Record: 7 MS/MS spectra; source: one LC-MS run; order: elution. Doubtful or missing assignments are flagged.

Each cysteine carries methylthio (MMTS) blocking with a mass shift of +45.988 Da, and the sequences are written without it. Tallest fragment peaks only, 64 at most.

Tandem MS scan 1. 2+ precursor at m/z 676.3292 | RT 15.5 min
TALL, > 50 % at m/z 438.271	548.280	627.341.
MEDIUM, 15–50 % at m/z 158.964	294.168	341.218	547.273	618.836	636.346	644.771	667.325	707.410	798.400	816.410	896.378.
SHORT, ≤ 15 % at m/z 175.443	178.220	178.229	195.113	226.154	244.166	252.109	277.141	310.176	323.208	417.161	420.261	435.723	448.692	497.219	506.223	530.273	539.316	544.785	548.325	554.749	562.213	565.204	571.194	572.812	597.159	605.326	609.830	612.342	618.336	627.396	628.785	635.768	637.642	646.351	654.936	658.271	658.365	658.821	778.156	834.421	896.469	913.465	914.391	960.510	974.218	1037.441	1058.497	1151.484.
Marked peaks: 244.166 is y2+ +PK; 341.218 is y3+ +P; 438.271 is y4+ +P; 539.316 is y5+ +T; 707.410 is y7+ +PA; 1058.497 is y10+ +PSS[Phospho]; 294.168 is b2+ +HR; 914.391 is b8+; 506.223 is b9++ +P; 554.749 is b10++ +P; 226.154 is y2-H2O+; 323.208 is y3-H2O+; 420.261 is y4-H2O+; 960.510 is y10-H3PO4+; 277.141 is b2-NH3+; 547.273 is b5-H3PO4+; 816.410 is b8-H3PO4+; 896.378 is b8-H2O+; 448.692 is b8-H2O++; 913.465 is b9-H3PO4+; 497.219 is b9-H2O++; 627.341 is parent-H3PO4++; 667.325 is parent-H2O++; 195.113 is int PP
Peptide call: HRPSS[Phospho]PATPPPK
Confidence in the match: 0.85
Close rivals: HRPS[Phospho]SPATPPPK (confidence 0.15)
These differ only in where the modification sits.
Calculated monoisotopic mass: 1350.6445 Da
Species: Mus musculus

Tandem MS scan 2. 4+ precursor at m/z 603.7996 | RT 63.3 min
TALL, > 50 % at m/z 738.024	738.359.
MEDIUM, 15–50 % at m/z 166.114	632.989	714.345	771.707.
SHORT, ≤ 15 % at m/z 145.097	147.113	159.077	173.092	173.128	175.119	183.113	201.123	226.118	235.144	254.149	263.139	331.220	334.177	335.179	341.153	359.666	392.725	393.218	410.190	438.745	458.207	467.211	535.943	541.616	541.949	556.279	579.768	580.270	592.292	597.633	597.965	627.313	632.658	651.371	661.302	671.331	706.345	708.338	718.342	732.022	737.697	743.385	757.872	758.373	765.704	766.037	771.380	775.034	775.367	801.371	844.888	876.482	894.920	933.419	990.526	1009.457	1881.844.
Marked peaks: 175.119 is y1+ +R; 331.220 is y2+ +R; 166.114 is y2++; 393.218 is y6++; 758.373 is y14++; 632.989 is y17+++ +PQR; 671.331 is y18+++ +D; 714.345 is y19+++ +E; 738.024 is y20+++ +A; 771.707 is y21+++ +T; 201.123 is b2+ +VT; 706.345 is b14++; 183.113 is b2-H2O+; 254.149 is b3-H2O+; 173.128 is a2+; 145.097 is int TA-CO; 159.077 is int GT; 173.092 is int TA; 226.118 is int PQ; 738.359 is y20+++ isotope
Peptide call: VTAEDPQRPSSSVGTDQ[Deamidated]LPDRR
Confidence in the match: 0.70
Close rivals: VTAEDPQ[Deamidated]RPSSSVGTDQLPDRR (confidence 0.05); none of these (confidence 0.25)
These differ only in where the modification sits.

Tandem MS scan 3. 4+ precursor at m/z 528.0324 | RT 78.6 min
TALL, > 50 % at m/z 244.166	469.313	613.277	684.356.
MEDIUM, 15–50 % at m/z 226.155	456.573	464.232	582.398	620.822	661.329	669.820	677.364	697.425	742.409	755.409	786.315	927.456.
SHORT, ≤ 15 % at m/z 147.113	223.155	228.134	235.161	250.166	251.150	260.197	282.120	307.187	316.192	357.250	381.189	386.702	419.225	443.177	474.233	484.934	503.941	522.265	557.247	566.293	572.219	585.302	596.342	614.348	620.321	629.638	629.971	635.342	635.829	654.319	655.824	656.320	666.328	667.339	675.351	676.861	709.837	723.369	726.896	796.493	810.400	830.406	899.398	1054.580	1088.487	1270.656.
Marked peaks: 147.113 is y1+ +K; 244.166 is y2+ +P; 469.313 is y4+ +PK; 235.161 is y4++; 582.398 is y5+ +I; 697.425 is y6+ +D; 796.493 is y7+ +V; 1054.580 is y9+ +EE; 1270.656 is y11+ +SE; 635.829 is y11++; 684.356 is y12++ +P; 456.573 is y12+++; 614.348 is b6+; 742.409 is b7+ +Q; 226.155 is y2-H2O+; 675.351 is y12-H2O++; 596.342 is b6-H2O+; 443.177 is int PSEE; 572.219 is int PSEEE
Peptide call: LKN[Deamidated]GLSQPSEEEVDIPKPK
Confidence in the match: 0.98
Calculated monoisotopic mass: 2108.1001 Da
Species: Mus musculus

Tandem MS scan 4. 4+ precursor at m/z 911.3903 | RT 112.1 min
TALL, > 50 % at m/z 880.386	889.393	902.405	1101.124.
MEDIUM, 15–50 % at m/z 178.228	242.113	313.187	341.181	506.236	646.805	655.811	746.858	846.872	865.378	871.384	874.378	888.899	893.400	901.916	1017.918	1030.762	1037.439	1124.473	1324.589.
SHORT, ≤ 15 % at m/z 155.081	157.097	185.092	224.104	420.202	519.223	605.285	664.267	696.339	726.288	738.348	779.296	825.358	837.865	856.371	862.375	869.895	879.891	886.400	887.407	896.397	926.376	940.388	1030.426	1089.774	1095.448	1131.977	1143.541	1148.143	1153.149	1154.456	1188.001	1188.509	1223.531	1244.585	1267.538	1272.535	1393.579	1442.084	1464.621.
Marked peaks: 420.202 is y3+ +MNR; 664.267 is y5+ +ED; 779.296 is y6+ +D; 926.376 is y7+ +F; 1154.456 is y9+ +NN; 1267.538 is y10+ +I; 1030.426 is y25+++; 1101.124 is y27+++ +PD; 1153.149 is y29+++ +GV; 185.092 is b2+ +SP; 242.113 is b3+ +G; 341.181 is b4+ +V; 1188.001 is b21++; 224.104 is b3-H2O+; 157.097 is a2+; 313.187 is a4+; 1030.762 is y25+++ isotope; 1188.509 is b21++ isotope
Peptide call: SPGVPDAEDDDERRHDELPEDINNFDEDMNR isolated at M+1
Confidence in the match: 0.90
Calculated monoisotopic mass: 3640.5244 Da
Species: Mus musculus

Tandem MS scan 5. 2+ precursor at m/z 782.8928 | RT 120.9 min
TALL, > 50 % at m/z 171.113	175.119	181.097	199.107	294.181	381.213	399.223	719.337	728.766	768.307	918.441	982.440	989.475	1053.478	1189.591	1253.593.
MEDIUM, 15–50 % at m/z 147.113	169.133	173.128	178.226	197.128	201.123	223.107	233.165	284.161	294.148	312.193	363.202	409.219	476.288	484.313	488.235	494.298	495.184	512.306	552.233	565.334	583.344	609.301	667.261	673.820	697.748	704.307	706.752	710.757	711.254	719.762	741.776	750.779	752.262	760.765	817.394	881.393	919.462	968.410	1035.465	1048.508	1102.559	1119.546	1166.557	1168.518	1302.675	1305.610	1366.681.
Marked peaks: 147.113 is y1+ +K; 294.148 is y2+ +M[Oxidation]; 552.233 is y4+ +EE; 667.261 is y5+ +D; 768.307 is y6+ +T; 881.393 is y7+ +I; 982.440 is y8+ +T; 1053.478 is y9+ +A; 1166.557 is y10+ +L; 1253.593 is y11+ +S; 1366.681 is y12+ +L; 199.107 is b2+ +PT; 312.193 is b3+ +L; 399.223 is b4+ +S; 512.306 is b5+ +L; 583.344 is b6+ +A; 488.235 is y4-CH4SO+; 704.307 is y6-CH4SO+; 817.394 is y7-CH4SO+; 918.441 is y8-CH4SO+; 989.475 is y9-CH4SO+; 1035.465 is y9-H2O+; 1102.559 is y10-CH4SO+; 1189.591 is y11-CH4SO+; 1302.675 is y12-CH4SO+; 181.097 is b2-H2O+; 294.181 is b3-H2O+; 381.213 is b4-H2O+; 494.298 is b5-H2O+; 565.334 is b6-H2O+; 171.113 is a2+; 484.313 is a5+; 173.128 is int LS-CO; 201.123 is int LS
Peptide call: PTLSLATITDEEM[Oxidation]K
Confidence in the match: 0.99
Calculated monoisotopic mass: 1563.7702 Da
Species: Mus musculus

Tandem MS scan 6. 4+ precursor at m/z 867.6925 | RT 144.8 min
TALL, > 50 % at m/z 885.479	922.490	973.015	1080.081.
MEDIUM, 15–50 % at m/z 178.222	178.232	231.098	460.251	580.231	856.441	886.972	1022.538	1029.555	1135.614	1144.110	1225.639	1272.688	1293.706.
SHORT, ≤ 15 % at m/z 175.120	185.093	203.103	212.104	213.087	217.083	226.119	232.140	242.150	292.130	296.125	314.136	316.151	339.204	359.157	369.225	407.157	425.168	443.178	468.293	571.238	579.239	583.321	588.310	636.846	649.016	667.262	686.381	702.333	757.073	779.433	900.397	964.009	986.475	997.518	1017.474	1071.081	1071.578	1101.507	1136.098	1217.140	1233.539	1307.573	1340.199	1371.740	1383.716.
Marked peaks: 175.120 is y1+ +R; 460.251 is y4+ +PST; 588.310 is y5+ +Q; 885.479 is y8+ +PTV; 1022.538 is y9+ +H; 1135.614 is y10+ +L; 1272.688 is y11+ +H; 636.846 is y11++; 1371.740 is y12+ +V; 686.381 is y12++; 779.433 is y14++ +SV; 886.972 is y16++ +SQ; 922.490 is y17++ +A; 973.015 is y18++ +T; 649.016 is y18+++; 1029.555 is y19++ +L; 1080.081 is y20++ +T; 1144.110 is y21++ +Q; 1225.639 is y22++ +Y; 231.098 is b2+ +ET; 702.333 is b6+; 1017.474 is b9+ +SEV; 964.009 is y18-H2O++; 1071.081 is y20-H2O++; 1071.578 is y20-NH3++; 1217.140 is y22-NH3++; 213.087 is b2-H2O+; 314.136 is b3-H2O+; 443.178 is b4-H2O+; 571.238 is b5-H2O+; 900.397 is b8-H2O+; 203.103 is a2+; 185.093 is int PS; 217.083 is int SE; 226.119 is int QP; 242.150 is int QL; 292.130 is int YQ; 316.151 is int SEV; 359.157 is int TEQ
Peptide call: ETTEQLSEVYQTLTASQSVVHLHPTVQPSTR isolated at M+1
Confidence in the match: 0.99
Calculated monoisotopic mass: 3465.7376 Da
Species: Mus musculus

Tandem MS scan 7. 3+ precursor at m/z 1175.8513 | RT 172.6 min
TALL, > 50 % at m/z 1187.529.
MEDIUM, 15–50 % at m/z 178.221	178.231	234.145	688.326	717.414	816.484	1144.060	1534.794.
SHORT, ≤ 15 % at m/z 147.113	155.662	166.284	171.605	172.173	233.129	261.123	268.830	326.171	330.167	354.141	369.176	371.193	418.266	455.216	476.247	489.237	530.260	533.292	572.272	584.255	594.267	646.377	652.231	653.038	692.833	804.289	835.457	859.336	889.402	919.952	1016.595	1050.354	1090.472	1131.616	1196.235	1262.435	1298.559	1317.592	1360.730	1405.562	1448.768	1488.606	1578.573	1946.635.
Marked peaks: 147.113 is y1+ +K; 234.145 is y2+ +S; 476.247 is y6+; 688.326 is y8+ +PD; 889.402 is y11+ +GGS; 1090.472 is y14+ +GGS; 1187.529 is y15+ +P; 594.267 is y15++; 1405.562 is b12+; 1298.559 is y16-H2O+; 1488.606 is b13-H2O+; 326.171 is int PLD; 330.167 is int VET; 455.216 is int PLDE; 489.237 is int PYVE; 584.255 is int PLDEE
Peptide call: LIPLDEECAMDETPYVETLEPGGSGGSPDGAGGSK isolated at M+1
Confidence in the match: 0.60
Close rivals: none of these (confidence 0.40)

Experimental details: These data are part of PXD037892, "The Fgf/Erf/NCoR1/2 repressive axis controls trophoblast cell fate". The sample derives from Mus musculus. Sample details: strain: TSGFP trophoblast stem cell line; material: trophoblast stem cells; genotype: Tbl1x-3xFlag overexpression; treatment: PD0325901; dose: 3 µM; extract: anti-FLAG co-immunoprecipitation of nuclear extract, on-bead digest; method: Orbitrap Fusion Lumos. Cleavage enzyme: trypsin. The technique used to fragment the peptides was HCD.